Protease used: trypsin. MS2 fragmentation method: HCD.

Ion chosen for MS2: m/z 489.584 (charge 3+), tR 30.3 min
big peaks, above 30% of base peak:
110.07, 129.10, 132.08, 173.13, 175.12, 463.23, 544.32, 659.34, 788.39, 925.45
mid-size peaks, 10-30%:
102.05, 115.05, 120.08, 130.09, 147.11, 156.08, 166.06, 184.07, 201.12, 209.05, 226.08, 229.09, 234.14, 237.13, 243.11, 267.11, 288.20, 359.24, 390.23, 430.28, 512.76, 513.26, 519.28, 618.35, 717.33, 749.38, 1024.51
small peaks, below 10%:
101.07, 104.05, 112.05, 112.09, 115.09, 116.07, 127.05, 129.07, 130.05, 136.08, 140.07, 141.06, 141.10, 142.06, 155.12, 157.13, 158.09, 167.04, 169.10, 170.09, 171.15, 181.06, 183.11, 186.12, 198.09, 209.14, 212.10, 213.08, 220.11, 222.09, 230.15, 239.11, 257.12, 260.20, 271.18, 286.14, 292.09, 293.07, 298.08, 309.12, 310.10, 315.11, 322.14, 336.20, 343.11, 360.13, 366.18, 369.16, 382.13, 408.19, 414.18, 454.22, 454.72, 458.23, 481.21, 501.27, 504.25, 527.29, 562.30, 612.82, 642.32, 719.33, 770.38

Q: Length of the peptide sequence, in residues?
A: The peptide has 13 residues.

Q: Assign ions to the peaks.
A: 175.12 -> y1; 288.20 -> y2; 359.24 -> y3; 430.28 -> y4; 544.32 -> y5; 659.34 -> y6; 788.39 -> y7; 925.45 -> y8; 463.23 -> y8^2; 1024.51 -> y9; 512.76 -> y9^2; 562.30 -> y10^2; 612.82 -> y11^2; 243.11 -> b2; 158.09 -> y1-NH3; 271.18 -> y2-NH3; 527.29 -> y5-NH3; 642.32 -> y6-NH3; 770.38 -> y7-H2O; 454.22 -> y8-H2O^2; 454.72 -> y8-NH3^2; 504.25 -> y9-NH3^2; 226.08 -> b2-NH3; 173.13 -> internal TV-CO; 183.11 -> internal TV-H2O; 201.12 -> internal TV; 209.14 -> internal VH-CO; 237.13 -> internal VH; 239.11 -> internal HE-CO; 257.12 -> internal NAA; 267.11 -> internal HE; 336.20 -> internal VVH; 366.18 -> internal VHE; 382.13 -> internal HED; 101.07 -> imm(Q); 102.05 -> imm(E); 110.07 -> imm(H); 112.09 -> imm(R-NH3)

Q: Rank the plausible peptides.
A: NQTVVHEDNAAIR (99%)

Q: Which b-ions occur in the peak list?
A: b2.

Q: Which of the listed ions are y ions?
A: y1, y2, y3, y4, y5, y6, y7, y8, y9, y10 and y11.